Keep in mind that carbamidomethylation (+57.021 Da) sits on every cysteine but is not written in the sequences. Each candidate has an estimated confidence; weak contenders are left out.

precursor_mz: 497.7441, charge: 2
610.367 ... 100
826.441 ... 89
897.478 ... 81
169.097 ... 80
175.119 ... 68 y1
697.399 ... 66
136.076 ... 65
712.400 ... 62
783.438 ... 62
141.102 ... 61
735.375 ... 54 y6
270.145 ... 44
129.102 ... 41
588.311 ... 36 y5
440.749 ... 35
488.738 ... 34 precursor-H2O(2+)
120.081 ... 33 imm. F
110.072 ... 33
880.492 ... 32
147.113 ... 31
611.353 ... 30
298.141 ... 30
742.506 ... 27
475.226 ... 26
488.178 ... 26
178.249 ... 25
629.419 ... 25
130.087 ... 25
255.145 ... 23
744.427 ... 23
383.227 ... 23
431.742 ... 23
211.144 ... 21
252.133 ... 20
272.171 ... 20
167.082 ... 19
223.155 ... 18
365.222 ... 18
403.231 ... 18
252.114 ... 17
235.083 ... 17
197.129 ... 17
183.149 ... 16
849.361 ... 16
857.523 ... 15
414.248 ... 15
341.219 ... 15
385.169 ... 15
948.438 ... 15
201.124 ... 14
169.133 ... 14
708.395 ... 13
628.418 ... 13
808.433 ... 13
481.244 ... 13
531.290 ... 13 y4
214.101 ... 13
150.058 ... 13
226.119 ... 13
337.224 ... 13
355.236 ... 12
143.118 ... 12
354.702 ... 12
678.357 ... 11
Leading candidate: QMFGEQVR [good, 90%]
Precursor mass error: +3.5 ppm
Intensity explained: 13%
Bonds covered: 4 of 7
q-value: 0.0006
Protein's organism: Moorella thermoacetica
Neutral mass: 993.474 Da
Apparently also in the isolation window: IPATIPPER, 2+, precursor 497.29. Ions: 211.144 b2, 383.227 b4, 611.353 y5, 712.400 y6, 783.438 y7, 880.492 y8

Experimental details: Organism(s): Moorella thermoacetica ATCC 39073. Sample conditions: strain: ATCC 39073. Protease used: trypsin. Note that the data were acquired on Orbitrap Fusion Lumos with HCD fragmentation.